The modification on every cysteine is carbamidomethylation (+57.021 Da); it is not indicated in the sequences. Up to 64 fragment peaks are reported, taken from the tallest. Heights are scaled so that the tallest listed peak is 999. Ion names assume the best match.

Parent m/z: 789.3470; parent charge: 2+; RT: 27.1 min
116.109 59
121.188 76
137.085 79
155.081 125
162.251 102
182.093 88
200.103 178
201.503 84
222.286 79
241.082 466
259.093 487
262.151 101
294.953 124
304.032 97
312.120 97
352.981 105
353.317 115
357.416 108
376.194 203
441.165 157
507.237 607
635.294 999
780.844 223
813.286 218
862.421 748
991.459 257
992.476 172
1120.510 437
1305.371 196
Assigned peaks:
262.15  y2 +SR
376.19  y3 +N
507.24  y4 +M
635.29  y5 +Q
862.42  y8 +GGI
991.46  y9 +E
1120.51  y10 +E
200.10  b2 +QA
182.09  b2-H2O
312.12  b3-NH3
441.17  b4-NH3
813.29  b8-NH3
780.84  prec-NH3++
241.08  int. EE-H2O
259.09  int. EE
ID: QAEEEEGGIQMNSR
Conf.: firm, 99%
Other contenders: none in contention
Modifications: none
Formula: C61H100N20O27S
From protein: Folliculin (FLCN, Q8NFG4)
Protein positions: 44-57
Precursor neutral mass: 1576.679 Da
Order taken from the database: Q1-A2, G7-I9, S13-R14

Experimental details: The sample under study is from Homo sapiens. Ions fragmented via HCD.